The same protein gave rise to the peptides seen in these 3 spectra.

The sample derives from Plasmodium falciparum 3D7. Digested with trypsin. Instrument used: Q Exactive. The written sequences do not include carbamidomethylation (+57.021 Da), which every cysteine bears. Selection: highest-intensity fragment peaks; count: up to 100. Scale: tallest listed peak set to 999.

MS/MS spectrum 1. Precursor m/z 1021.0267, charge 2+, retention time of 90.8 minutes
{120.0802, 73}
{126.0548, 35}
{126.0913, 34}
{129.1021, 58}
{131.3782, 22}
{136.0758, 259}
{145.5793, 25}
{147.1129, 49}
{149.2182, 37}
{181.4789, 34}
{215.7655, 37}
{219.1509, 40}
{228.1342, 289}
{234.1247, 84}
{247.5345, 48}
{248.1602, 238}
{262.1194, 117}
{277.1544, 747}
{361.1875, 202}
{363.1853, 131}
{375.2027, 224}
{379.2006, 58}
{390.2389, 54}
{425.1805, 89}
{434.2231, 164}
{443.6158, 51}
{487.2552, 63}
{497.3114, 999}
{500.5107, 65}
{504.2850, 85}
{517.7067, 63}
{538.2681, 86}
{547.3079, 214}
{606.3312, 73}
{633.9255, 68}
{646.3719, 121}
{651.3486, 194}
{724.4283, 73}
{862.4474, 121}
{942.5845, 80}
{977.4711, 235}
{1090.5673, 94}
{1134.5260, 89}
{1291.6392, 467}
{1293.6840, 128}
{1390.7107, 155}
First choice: YIINFVSNLDTDVLADTK (99%)
Ion assignments:
120.0802,imm(F)
129.1021,y1-H2O
136.0758,imm(Y)
147.1129,y1
228.1342,int(IN)
234.1247,int(NF-CO)
248.1602,y2
262.1194,int(NF)
277.1544,b2
361.1875,int(NFV)
363.1853,y3
375.2027,int(INF)
390.2389,b3
434.2231,y4
487.2552,b4-NH3
504.2850,b4
547.3079,y5
646.3719,y6
651.3486,b5
862.4474,y8
977.4711,y9
1090.5673,y10
1291.6392,y12
1390.7107,y13

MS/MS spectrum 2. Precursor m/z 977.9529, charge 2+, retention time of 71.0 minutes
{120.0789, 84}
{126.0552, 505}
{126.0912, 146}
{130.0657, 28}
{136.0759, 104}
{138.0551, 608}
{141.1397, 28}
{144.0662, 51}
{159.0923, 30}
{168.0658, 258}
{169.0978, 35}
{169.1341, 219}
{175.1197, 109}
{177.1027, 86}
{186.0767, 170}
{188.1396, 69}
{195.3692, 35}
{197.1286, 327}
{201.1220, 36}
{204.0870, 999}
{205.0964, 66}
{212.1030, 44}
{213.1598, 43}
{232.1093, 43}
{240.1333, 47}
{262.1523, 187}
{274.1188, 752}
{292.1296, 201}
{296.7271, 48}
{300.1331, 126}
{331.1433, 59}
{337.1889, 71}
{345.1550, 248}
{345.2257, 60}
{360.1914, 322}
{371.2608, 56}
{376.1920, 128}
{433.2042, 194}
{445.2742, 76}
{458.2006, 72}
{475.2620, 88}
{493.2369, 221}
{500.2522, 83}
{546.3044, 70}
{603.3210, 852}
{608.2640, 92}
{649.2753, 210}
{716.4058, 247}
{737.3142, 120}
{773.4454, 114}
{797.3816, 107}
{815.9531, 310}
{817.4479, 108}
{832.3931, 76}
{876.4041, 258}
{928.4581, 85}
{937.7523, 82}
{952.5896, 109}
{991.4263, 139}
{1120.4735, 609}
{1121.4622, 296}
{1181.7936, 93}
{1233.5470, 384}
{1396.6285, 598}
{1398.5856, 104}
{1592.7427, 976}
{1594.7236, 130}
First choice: GFSAPVYIEDNLTDEER (99%)
Ion assignments:
120.0789,imm(F)
136.0759,imm(Y)
175.1197,y1
177.1027,a2
205.0964,b2
274.1188,b3-H2O
292.1296,b3
345.1550,b4-H2O
360.1914,int(PVY)
433.2042,y3
649.2753,y5
832.3931,y14^2+
876.4041,y7
991.4263,y8
1120.4735,y9
1233.5470,y10
1396.6285,y11
1592.7427,y13

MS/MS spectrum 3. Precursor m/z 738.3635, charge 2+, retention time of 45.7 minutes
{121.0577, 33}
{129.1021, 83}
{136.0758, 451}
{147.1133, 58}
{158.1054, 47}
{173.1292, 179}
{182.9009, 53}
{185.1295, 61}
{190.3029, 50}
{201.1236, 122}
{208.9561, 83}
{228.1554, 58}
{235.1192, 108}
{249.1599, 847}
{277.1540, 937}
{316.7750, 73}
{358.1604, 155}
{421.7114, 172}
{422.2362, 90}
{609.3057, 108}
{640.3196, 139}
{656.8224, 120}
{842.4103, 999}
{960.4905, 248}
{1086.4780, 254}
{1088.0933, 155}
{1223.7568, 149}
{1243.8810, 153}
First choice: YLLEDPHADAGFK (99%)
Ion assignments:
129.1021,y1-H2O
136.0758,imm(Y)
147.1133,y1
235.1192,int(PH)
249.1599,a2
277.1540,b2
358.1604,int(LED)
421.7114,y8^2+
422.2362,y4
656.8224,y12^2+
842.4103,y8
1086.4780,y10

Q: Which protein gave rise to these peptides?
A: Aminopeptidase N (M1AAP, O96935).

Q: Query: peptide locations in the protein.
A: GFSAPVYIEDNLTDEER (735-751), YLLEDPHADAGFK (809-821), YIINFVSNLDTDVLADTK (832-849).

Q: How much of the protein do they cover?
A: The peptides cover 48 of the 1085 residues, i.e. 4%.